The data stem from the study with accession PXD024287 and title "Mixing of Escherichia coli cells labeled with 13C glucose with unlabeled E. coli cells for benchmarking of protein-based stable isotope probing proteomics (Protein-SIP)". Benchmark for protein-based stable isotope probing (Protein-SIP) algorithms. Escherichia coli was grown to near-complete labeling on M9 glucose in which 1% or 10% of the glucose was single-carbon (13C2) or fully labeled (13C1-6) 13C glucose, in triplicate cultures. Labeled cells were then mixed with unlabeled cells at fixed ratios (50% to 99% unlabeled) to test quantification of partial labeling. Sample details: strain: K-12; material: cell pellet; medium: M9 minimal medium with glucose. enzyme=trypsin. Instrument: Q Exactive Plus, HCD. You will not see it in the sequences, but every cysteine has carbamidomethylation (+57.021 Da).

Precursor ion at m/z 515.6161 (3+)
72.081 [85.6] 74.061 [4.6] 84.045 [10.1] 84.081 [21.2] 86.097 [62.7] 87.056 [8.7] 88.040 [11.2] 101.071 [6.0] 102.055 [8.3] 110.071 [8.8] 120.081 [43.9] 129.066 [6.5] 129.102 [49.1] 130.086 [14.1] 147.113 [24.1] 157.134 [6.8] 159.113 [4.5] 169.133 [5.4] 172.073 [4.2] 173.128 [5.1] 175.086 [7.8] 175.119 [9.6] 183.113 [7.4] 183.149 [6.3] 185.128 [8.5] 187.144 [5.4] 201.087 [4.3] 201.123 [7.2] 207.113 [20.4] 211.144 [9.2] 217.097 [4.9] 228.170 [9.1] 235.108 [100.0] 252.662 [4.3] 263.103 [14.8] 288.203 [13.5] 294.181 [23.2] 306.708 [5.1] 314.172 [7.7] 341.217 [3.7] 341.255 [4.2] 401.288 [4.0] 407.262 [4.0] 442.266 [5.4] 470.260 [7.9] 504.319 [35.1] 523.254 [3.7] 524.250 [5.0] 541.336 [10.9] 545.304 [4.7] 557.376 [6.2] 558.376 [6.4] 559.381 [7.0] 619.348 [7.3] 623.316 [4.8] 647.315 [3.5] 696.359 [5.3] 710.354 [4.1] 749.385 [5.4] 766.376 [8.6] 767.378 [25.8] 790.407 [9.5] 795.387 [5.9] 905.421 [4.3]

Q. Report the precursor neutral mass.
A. 1543.826 Da, from (m/z − 1.00728) × 3.

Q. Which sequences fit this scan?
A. VKIAEVDGNDPLFK (confident)

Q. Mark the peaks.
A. 72.081 (Imm-V) | 74.061 (y1^2) | 84.045 (Imm-E-18) | 84.081 (Imm-K-17) | 86.097 (Imm-L/I) | 87.056 (Imm-N) | 88.040 (Imm-D) | 102.055 (Imm-E) | 120.081 (Imm-F) | 129.102 (y1-18) | 130.086 (y1-17) | 147.113 (y1) | 157.134 (int(IA-28)) | 172.073 (int(GN)) | 185.128 (int(IA)) | 201.087 (int(AE)) | 211.144 (b2-17) | 228.170 (b2) | 252.662 (y4^2) | 294.181 (y2) | 314.172 (int(IAE)) | 341.255 (b3) | 407.262 (y3) | 442.266 (int(KIAE)) | 504.319 (y4) | 541.336 (b5) | 619.348 (y5) | 790.407 (y7)

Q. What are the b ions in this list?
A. b2, b3 and b5.

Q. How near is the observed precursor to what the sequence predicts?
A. The calculated m/z equals 515.6155; accordingly, the error equals +1.2 ppm.

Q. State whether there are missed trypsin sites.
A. 1, namely after K2.